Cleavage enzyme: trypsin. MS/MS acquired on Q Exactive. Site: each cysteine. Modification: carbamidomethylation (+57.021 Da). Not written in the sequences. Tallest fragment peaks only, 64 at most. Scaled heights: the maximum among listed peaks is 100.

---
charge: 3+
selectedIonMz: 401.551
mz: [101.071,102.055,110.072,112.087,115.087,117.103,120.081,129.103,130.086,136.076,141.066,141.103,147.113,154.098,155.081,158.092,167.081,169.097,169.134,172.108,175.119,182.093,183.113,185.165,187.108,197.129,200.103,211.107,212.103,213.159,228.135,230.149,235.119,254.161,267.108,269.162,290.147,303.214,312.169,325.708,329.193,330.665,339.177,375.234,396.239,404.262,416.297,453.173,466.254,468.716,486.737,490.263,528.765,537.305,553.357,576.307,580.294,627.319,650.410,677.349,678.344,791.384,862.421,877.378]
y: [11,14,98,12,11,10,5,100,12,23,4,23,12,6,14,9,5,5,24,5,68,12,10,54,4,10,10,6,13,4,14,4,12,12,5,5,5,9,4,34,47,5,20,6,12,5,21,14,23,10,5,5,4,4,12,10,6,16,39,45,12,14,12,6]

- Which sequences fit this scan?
  IVQANPNHPGR (prob. 0.99)

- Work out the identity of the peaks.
  101.071 immonium Q, 110.072 immonium H, 112.087 immonium R-NH3, 158.092 y1-NH3, 175.119 y1, 185.165 a2, 213.159 b2, 312.169 y3-NH3, 329.193 y3, 330.665 y6-NH3^2+, 339.177 y6^2+, 466.254 y4, 580.294 y5, 677.349 y6, 791.384 y7, 862.421 y8

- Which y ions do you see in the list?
  y1, y3, y4, y5, y6, y7 and y8.

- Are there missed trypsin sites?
  No missed sites.

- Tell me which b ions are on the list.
  b2.

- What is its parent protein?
  non-specific serine/threonine protein kinase (NCU09202, V5IR68), residues 163 to 173.